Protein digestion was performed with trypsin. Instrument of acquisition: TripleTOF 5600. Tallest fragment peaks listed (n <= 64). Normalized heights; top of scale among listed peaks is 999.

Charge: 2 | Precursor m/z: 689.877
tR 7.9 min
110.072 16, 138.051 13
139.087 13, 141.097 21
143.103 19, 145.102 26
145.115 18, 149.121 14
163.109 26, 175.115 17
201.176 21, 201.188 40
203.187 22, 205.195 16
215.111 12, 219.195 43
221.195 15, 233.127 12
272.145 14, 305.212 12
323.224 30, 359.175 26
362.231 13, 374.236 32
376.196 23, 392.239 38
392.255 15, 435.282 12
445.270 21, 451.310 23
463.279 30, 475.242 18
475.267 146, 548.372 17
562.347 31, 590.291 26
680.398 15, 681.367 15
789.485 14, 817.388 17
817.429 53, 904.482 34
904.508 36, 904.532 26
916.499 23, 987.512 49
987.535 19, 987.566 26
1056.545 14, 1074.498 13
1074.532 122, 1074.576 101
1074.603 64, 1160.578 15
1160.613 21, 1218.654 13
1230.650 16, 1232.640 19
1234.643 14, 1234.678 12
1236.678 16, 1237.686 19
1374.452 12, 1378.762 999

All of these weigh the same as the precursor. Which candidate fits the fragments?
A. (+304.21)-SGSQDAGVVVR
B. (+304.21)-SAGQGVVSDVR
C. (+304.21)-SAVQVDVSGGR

Answer C: (+304.21)-SAVQVDVSGGR. Count the b and y ions that match: 2 for A, 4 for B and 11 for C.

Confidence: very high
Matched peaks:
- 376.196: y4
- 475.267: y5
- 590.291: y6
- 817.429: y8
- 916.499: y9
- 987.512: y10
- 392.239: b1
- 463.279: b2
- 562.347: b3
- 789.485: b5
- 904.508: b6
- 215.111: y2-NH3
- 445.270: b2-H2O
- 435.282: a2
- 681.367: parent-NH3^2+
- 1378.762: parent
- 305.212: cleaved tag